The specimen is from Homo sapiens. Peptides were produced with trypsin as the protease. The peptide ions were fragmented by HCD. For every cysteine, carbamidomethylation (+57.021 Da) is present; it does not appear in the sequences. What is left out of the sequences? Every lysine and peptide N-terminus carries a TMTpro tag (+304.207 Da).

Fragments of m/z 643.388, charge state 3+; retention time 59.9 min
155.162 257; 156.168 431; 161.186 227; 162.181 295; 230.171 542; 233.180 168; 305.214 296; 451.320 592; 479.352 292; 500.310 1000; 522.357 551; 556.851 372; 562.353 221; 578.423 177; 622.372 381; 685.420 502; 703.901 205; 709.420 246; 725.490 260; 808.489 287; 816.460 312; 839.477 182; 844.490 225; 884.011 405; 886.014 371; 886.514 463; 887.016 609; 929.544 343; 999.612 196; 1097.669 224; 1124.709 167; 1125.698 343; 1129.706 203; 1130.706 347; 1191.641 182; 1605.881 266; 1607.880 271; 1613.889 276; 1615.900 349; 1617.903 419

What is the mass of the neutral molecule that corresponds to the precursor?
1927.142 Da; that is (m/z − 1.00728) times 3.

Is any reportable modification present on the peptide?
None to report.

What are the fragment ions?
451.320 → y1 +K
522.357 → y2 +A
685.420 → y3 +Y
816.460 → y4 +M
929.544 → y5 +L
1191.641 → y7 +FD
999.612 → b3 +KFD
500.310 → b3²⁺
556.851 → b4²⁺ +L
622.372 → b5²⁺ +M
703.901 → b6²⁺ +Y
305.214 → tag ion

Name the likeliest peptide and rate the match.
KFDLMYAK [almost certain]

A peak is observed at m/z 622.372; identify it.
The identity of the m/z 622.372 peak is b5²⁺: the first 5 residues (KFDLM), charge 2+.

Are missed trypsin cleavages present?
Cleavage was missed after K1, for a total of 1.

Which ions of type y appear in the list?
y1, y2, y3, y4, y5 and y7.